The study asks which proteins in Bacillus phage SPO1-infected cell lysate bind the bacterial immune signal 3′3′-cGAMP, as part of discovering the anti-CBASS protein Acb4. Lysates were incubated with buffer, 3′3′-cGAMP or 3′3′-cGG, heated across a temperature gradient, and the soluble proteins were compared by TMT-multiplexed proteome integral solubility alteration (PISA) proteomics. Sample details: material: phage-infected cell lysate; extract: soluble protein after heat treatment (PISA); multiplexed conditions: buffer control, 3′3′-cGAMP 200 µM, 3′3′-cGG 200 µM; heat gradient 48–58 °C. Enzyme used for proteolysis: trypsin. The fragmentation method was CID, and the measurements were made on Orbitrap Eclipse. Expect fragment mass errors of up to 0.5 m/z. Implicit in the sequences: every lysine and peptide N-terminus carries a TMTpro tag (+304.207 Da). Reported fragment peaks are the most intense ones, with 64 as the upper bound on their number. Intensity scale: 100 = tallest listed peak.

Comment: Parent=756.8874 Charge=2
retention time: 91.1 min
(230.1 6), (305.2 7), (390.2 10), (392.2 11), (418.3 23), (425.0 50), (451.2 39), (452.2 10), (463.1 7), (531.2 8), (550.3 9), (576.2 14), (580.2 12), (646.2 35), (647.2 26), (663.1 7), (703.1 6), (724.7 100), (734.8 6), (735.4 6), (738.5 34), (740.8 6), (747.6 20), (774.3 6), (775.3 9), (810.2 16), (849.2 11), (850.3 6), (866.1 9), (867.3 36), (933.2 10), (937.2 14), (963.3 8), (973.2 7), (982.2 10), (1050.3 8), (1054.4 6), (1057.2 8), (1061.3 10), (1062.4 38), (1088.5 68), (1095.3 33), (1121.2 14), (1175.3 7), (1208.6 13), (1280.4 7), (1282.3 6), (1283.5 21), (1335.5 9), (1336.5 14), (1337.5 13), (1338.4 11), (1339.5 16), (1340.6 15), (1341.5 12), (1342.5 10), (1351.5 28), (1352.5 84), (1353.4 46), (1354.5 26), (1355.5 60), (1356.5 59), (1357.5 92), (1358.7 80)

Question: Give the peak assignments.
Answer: 425.0 [y3 +SYR]; 703.1 [y5 +YD]; 866.1 [y6 +Y]; 937.2 [y7 +A]; 1050.3 [y8 +L]; 392.2 [b1 +S]; 463.1 [b2 +A]; 576.2 [b3 +L]; 647.2 [b4 +A]; 810.2 [b5 +Y]; 1088.5 [b7 +YD]; 849.2 [y6-NH3]; 747.6 [p-H2O(2+)]; 850.3 [y6-NH3 13C]

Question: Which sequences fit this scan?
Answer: SALAYYDSYR (confidence 99%)

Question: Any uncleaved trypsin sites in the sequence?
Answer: Missed sites: 0.